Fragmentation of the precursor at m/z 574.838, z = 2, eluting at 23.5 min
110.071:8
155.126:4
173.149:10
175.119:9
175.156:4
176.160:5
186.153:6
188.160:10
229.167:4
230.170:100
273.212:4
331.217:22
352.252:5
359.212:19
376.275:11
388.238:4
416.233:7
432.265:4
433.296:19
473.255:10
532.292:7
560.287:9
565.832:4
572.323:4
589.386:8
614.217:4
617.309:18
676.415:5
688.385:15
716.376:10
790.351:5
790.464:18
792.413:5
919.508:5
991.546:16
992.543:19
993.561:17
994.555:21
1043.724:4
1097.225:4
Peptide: (+229.16)-EGGSGVGK(+229.16)
Assignment confidence: 0.99
Modified residues: a TMT 6/10/11-plex tag on the N-terminus and a TMT 6/10/11-plex tag on K8; Calculated mass: 1147.6603 Da; Bond coverage: 7 of 7; Protein match: Co-chaperone protein p23 (KIW84_064525, A0A9D5A8A6); Organism: Pisum sativum; Precursor neutral mass: 1147.661 Da; Order not shown by the fragments: none
Assigned peaks:
376.275  y1
433.296  y2
589.386  y4
676.415  y5
790.464  y7
359.212  b1
416.233  b2
473.255  b3
560.287  b4
617.309  b5
716.376  b6
331.217  a1
388.238  a2
532.292  a4
688.385  a6
565.832  precursor-H2O^2
230.170  whole tag

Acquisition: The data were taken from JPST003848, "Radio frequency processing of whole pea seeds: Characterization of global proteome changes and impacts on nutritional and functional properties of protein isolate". Taxon: Lathyrus oleraceus subsp. oleraceus. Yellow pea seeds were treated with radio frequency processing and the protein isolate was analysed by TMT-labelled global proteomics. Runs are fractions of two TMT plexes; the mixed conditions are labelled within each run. Experimental condition: material: seed protein isolate. The protease used was trypsin. The fragmentation method was HCD, and the measurements were made on Q Exactive.